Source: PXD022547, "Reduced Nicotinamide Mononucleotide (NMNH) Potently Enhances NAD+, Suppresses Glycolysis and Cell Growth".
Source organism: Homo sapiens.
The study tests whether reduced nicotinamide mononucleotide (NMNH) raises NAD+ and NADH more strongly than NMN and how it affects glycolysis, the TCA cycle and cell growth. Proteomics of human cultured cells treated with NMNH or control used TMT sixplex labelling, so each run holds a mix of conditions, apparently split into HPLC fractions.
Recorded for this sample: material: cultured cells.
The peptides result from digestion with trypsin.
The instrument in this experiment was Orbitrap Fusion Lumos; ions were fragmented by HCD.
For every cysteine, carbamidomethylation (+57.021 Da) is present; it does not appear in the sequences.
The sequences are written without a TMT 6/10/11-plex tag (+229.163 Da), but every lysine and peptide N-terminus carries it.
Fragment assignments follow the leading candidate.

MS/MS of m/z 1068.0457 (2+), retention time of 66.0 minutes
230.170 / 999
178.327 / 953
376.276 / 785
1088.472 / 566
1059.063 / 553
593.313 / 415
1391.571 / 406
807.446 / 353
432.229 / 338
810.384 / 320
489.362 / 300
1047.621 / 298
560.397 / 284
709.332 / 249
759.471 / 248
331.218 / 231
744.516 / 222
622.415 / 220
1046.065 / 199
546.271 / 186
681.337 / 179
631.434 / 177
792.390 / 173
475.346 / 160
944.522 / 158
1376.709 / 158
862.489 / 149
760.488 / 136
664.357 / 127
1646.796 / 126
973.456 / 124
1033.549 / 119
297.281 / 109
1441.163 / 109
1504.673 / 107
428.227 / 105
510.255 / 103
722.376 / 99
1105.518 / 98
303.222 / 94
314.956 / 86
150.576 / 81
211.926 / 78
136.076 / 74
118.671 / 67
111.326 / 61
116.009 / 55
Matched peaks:
376.276 → y1 +K
489.362 → y2 +I
560.397 → y3 +A
631.434 → y4 +A
744.516 → y5 +L
1047.621 → y8 +TSD
432.229 → b2 +SD
546.271 → b4 +GG
709.332 → b5 +Y
810.384 → b6 +T
973.456 → b7 +Y
1088.472 → b8 +D
1391.571 → b11 +TSD
1504.673 → b12 +L
681.337 → a5
136.076 → Imm-Y
230.170 → cleaved tag
Peptide: SDGGYTYDTSDLAAIK
Est. probability: 0.99
Lower-ranked matches: none close
PTMs: only the fixed ones
Molecular formula: C88[13C]8H149N19[15N]2O33
Calculated mass: 2134.0836 Da
Precursor mass error: -3.1 ppm
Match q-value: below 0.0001
Protein: Arginine--tRNA ligase, cytoplasmic (RARS1, P54136)
Neutral mass: 2134.077 Da